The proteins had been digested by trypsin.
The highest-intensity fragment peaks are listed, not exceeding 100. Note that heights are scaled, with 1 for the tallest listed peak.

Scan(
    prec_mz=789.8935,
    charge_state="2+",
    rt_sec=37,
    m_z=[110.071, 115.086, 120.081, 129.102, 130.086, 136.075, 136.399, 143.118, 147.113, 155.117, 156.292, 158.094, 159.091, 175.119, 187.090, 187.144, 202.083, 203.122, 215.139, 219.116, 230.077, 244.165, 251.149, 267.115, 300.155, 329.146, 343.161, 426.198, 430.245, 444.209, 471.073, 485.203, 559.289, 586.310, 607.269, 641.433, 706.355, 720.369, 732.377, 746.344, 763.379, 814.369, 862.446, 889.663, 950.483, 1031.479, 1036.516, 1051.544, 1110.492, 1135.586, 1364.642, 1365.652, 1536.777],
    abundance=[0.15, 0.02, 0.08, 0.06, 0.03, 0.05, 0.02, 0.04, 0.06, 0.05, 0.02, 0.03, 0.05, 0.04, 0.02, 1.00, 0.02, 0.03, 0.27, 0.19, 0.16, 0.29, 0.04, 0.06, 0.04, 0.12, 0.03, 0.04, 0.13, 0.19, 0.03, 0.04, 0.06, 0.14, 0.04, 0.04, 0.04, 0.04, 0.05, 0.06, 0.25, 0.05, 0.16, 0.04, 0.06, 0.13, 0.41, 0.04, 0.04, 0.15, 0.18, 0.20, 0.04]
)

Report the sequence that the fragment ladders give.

Neutral mass 1577.772 Da (precursor m/z 789.8935, 2+).

y series from the C-terminal end, starting value H2O + H+ (19.018):
y1 147.113: +128.095 = K
y2 244.165: +97.052 = P
y3 430.245: +186.080 = W
y4 559.289: +129.044 = E
y5 706.355: +147.066 = F
y6 763.379: +57.024 = G
y7 862.446: +99.067 = V
y9 1036.516: +174.070 = possibly S + S
y10 1135.586: +99.070 = V
y12 1364.642: +229.056 = a gap, perhaps D + N
MH+ minus the last y ion: 214.14 = a gap, perhaps L/I + T

b ions read from the N-terminal end; the starting point is a proton (1.007):
b2 215.139: +214.132 = a gap, perhaps L/I + T
b4 444.209: +229.070 = a gap, perhaps D + N

So far the sequence reads <214.132><229.070>V<174.070>VGFEWPK, with masses in place of the unread parts.

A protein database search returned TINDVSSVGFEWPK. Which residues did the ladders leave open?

The gap of 214.132 is TI, calculated 214.132.
The gap of 229.070 is ND, calculated 229.070.
The gap of 174.070 is SS, calculated 174.064.
The whole peptide comes to 1577.773 Da, against 1577.772 measured.

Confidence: firm
Fragment matches: 120.081 = F immonium; 129.102 = y1-H2O; 130.086 = y1-NH3; 147.113 = y1; 159.091 = W immonium; 187.144 = a2; 202.083 = int ND-CO; 215.139 = b2; 230.077 = int ND; 244.165 = y2; 329.146 = int NDV; 343.161 = int IND; 426.198 = b4-H2O; 430.245 = y3; 444.209 = b4; 559.289 = y4; 706.355 = y5; 746.344 = y6-NH3; 763.379 = y6; 862.446 = y7; 1036.516 = y9; 1135.586 = y10; 1364.642 = y12; 1365.652 = y12+i